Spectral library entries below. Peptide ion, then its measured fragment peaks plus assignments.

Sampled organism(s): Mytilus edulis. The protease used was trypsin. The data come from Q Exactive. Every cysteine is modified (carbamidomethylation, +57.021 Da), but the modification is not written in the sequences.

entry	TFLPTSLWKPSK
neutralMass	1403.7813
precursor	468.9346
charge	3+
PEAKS
[101.071, 10],
[110.071, 14],
[120.080, 100] imm F,
[129.102, 28] y1-H2O,
[130.086, 20] y1-NH3,
[136.075, 29],
[147.112, 17] y1,
[159.091, 14] imm W,
[171.112, 12] internal PT-CO,
[173.128, 9] internal SL-CO,
[175.119, 20],
[182.081, 7],
[199.108, 9] internal PT,
[201.122, 10] internal SL,
[221.128, 91] a2,
[233.165, 8],
[244.165, 7],
[249.122, 22] b2,
[249.159, 14],
[294.181, 8],
[298.155, 7],
[315.180, 9] internal WK,
[331.197, 26] y3,
[361.182, 12],
[459.293, 9] y4,
[460.252, 8],
[517.271, 40],
[522.294, 18] y9++,
[548.318, 13],
[555.230, 14],
[573.244, 8],
[588.308, 31],
[607.381, 7],
[645.369, 10] y5,
[654.297, 13],
[661.403, 11],
[672.303, 15],
[735.374, 14],
[845.485, 19] y7,
[946.534, 13] y8
//
Match confidence: 0.99

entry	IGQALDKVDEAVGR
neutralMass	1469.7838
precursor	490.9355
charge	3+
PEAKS
[110.071, 16],
[120.081, 26],
[129.102, 78],
[136.076, 28],
[141.065, 18],
[147.112, 21],
[157.133, 18],
[158.092, 16] y1-NH3,
[169.060, 15],
[171.113, 21] b2,
[175.118, 34] y1,
[183.149, 32],
[186.087, 48] internal GQ,
[212.139, 18],
[226.118, 24],
[232.140, 21] y2,
[240.133, 18],
[244.127, 22] internal DK,
[257.124, 38] internal GQA,
[325.187, 25],
[331.209, 17] y3,
[343.202, 32],
[402.244, 40] y4,
[437.241, 15] y8++,
[475.260, 62],
[531.287, 62] y5,
[586.815, 26] y11++,
[588.344, 53],
[642.321, 18],
[646.313, 100] y6,
[672.246, 34],
[679.354, 49] y13++,
[685.398, 73],
[739.338, 24],
[745.381, 81] y7,
[785.328, 27],
[873.477, 46] y8,
[988.505, 53] y9,
[1101.583, 23] y10,
[1172.629, 17] y11
//
Match confidence: 0.99